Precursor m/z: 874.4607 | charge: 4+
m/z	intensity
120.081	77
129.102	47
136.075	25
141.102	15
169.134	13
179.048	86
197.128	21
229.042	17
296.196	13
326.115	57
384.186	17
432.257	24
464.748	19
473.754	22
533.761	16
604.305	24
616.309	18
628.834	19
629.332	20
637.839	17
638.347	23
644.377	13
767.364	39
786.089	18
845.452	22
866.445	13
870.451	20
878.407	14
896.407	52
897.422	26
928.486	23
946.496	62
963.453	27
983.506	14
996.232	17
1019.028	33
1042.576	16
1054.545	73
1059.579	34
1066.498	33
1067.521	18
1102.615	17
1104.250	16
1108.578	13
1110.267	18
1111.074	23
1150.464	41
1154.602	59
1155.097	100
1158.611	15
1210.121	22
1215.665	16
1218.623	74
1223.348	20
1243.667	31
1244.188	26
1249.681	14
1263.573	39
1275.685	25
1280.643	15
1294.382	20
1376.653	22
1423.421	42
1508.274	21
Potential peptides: not identified
Neutral mass: 3493.814 Da

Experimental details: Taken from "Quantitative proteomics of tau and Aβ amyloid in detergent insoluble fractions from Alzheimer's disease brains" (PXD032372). The sample under study is from Homo sapiens. Recorded for this sample: material: frontal cortex; clinical group: Alzheimer's disease. Protease used: Lys-N. Setup: Orbitrap Eclipse, HCD.